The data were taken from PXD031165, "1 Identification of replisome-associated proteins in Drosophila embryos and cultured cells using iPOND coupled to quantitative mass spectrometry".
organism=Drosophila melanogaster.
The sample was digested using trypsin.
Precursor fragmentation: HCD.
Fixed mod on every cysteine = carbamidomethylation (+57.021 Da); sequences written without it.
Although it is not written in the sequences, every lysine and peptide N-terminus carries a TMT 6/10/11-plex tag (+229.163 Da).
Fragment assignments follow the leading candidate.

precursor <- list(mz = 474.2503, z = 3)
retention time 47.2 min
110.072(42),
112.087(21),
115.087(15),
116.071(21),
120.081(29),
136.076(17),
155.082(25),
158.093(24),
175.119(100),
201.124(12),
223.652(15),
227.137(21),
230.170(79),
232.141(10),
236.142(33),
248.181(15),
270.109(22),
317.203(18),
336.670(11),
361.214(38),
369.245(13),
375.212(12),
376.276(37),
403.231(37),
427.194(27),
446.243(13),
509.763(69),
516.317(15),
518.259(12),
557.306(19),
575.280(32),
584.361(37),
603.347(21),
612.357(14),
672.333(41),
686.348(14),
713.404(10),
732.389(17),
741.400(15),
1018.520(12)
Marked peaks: imm(R-NH3) at 112.087; imm(F) at 120.081; internal PG at 155.082; y1-NH3 at 158.093; y1 at 175.119; cleaved tag at 230.170; internal PGD at 270.109; y6^2+ at 336.670; b4^2+ at 375.212; y3 at 403.231; b7^2+ at 509.763; b2-NH3 at 516.317; y4 at 518.259; y5 at 575.280; b3-NH3 at 603.347; y6 at 672.333; b4-NH3 at 732.389; b7 at 1018.520
Plausible peptides: {"RFSEPGDVER": 0.99}
Modifications: only the fixed ones | Error: -1.3 ppm | Explained intensity: 56% | Bonds covered: 5 of 9 | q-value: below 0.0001